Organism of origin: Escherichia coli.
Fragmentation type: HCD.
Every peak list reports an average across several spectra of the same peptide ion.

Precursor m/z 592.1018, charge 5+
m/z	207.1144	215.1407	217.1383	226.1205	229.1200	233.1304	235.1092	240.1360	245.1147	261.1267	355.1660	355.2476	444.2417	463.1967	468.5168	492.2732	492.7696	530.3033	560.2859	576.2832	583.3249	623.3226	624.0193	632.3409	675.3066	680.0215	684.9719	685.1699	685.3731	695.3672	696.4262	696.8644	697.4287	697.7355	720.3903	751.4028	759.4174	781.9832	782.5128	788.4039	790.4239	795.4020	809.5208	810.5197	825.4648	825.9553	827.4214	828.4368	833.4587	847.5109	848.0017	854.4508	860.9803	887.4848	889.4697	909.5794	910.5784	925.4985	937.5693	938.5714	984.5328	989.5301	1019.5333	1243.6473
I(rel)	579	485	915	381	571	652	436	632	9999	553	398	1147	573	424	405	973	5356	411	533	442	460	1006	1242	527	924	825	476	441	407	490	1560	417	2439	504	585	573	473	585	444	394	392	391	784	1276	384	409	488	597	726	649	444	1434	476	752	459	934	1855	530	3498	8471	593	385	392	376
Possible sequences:
1. FSGGNLETLSDKPGNPVQQALKDFHEK | fairly high
Formula: C130H202N36O43 | Calculated monoisotopic mass: 2955.4726 Da | Taxon: Escherichia coli
Labelled peaks:
m/z 854.4508: y15 2+
m/z 675.3066: y5
m/z 680.0215: y18 3+
m/z 720.3903: y12 2+
m/z 207.1144: y3 2+
m/z 751.4028: y20 3+
m/z 560.2859: y4
m/z 576.2832: b6
m/z 235.1092: b2
m/z 463.1967: b5
m/z 1019.5333: y18 2+
m/z 1243.6473: y10